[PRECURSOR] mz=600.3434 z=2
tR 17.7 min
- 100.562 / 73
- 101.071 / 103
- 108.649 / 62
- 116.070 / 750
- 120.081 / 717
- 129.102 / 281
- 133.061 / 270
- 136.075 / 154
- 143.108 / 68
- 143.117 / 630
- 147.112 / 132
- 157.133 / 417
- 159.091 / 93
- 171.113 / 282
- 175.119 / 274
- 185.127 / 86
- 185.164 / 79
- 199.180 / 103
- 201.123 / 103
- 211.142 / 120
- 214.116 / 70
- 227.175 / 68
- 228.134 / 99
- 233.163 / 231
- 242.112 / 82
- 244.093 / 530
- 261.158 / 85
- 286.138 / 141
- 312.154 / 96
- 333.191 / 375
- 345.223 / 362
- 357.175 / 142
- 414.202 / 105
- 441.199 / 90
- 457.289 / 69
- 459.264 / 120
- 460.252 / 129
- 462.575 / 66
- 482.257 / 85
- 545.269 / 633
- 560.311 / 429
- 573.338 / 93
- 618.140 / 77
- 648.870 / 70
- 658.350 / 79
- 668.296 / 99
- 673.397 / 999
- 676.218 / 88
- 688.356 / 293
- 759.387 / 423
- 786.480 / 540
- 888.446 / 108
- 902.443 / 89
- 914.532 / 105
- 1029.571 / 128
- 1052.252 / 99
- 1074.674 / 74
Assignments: immonium Q 101.071, a2 143.117, b2 171.113, y1 175.119, b3 286.138, y3 345.223, int LN[+0.9840]Q 357.175, b4 414.202, y4 459.264, y5 560.311, y6 673.397, y7 786.480, y8 914.532, y9 1029.571
Match: GLN[+0.9840]QILTNIGR - 99%
Formula: C51H90N16O17; Theoretical neutral mass: 1198.6670 Da; Precursor error: +4.4 ppm; Intensity explained: 36%; Bond coverage: 8 of 10; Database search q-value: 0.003; Source protein: Clustered mitochondria protein homolog (clua, O15818); Residues: 348-358; Protein's organism: Dictyostelium discoideum; Order taken from the database: G1-L2, I9-G10

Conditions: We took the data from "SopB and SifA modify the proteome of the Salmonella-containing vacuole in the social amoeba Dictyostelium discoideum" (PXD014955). Organisms in this study: Dictyostelium discoideum and Salmonella enterica subsp. enterica serovar Typhimurium str. 14028S. Sample details: fraction: gel slice 4. The protein sample was treated with trypsin for digestion. Mass spectrometer Q Exactive, fragmentation HCD.